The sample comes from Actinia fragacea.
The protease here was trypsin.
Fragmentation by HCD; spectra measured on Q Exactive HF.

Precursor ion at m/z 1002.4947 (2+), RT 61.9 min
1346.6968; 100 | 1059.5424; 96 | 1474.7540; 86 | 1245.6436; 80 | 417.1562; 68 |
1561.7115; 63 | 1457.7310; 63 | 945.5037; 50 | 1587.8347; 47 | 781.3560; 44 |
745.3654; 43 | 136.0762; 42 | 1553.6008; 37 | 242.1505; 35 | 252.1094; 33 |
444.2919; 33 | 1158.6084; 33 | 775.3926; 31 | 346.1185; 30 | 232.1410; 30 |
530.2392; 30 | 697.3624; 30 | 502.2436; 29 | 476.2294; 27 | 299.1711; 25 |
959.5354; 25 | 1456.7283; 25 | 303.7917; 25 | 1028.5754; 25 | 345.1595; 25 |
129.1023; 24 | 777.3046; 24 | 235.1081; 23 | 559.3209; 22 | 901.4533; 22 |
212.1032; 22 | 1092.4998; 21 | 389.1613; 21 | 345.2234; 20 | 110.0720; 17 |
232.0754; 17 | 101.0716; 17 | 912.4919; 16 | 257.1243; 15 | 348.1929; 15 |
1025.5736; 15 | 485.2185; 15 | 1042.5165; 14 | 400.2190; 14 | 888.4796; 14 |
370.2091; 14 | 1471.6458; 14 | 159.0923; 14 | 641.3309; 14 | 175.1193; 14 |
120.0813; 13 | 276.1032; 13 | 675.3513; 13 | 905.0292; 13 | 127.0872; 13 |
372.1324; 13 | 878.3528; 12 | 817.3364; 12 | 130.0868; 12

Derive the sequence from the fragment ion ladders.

With m/z 1002.4947 and charge 2+, the precursor has a neutral mass of 2002.975 Da.

The y series is read from the C-terminus and starts from water plus a proton (19.018):
y1 175.1193: +156.1015 = R
y2 232.1410: +57.0217 = G
y3 345.2234: +113.0824 = L/I
y4 444.2919: +99.0685 = V
y5 559.3209: +115.0290 = D
y7 775.3926: +216.0717 = possibly D + T, or E + S (order not shown)
y8 888.4796: +113.0870 = L/I
y9 945.5037: +57.0241 = G
y10 1059.5424: +114.0387 = N
y11 1158.6084: +99.0660 = V
y12 1245.6436: +87.0352 = S
y13 1346.6968: +101.0532 = T
y14 1474.7540: +128.0572 = Q
y15 1587.8347: +113.0807 = L/I
Remaining mass between the last y ion and MH+: 416.15 = a gap, not read here

b fragments, read from the N-terminus, starting with one proton (1.007):
b2 232.0754: +231.0681 = possibly A + C(+57.02) (order not shown)
b ion 346.1185: +114.0431 = possibly N, or G + G
b ion 417.1562: +71.0377 = A
b ion 530.2392: +113.0830 = L/I

Together the steps give <231.0681><114.0431>ALQTSVNGL<216.0717>DVLGR, with each open stretch written as its mass. L is written for L/I.

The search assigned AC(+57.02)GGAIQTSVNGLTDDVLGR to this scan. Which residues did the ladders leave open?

AC(+57.02) weighs 231.068, for the gap of 231.0681.
GG weighs 114.043, for the gap of 114.0431.
TD weighs 216.075, for the gap of 216.0717.
The whole peptide comes to 2002.974 Da, against 2002.975 measured.

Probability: 0.99
Marked peaks: y13 = 1346.6968; y10 = 1059.5424; y14 = 1474.7540; y12 = 1245.6436; b5 = 417.1562; y14-17 = 1457.7310; y9 = 945.5037; y15 = 1587.8347; int. IQ = 242.1505; y4 = 444.2919; y11 = 1158.6084; y7 = 775.3926; b4 = 346.1185; y2 = 232.1410; b6 = 530.2392; a6 = 502.2436; int. GGAI = 299.1711; y14-18 = 1456.7283; y5 = 559.3209; a5 = 389.1613; y3 = 345.2234; b2 = 232.0754; Imm-Q = 101.0716; y10-17 = 1042.5165; y8 = 888.4796; int. GAIQ = 370.2091; y1 = 175.1193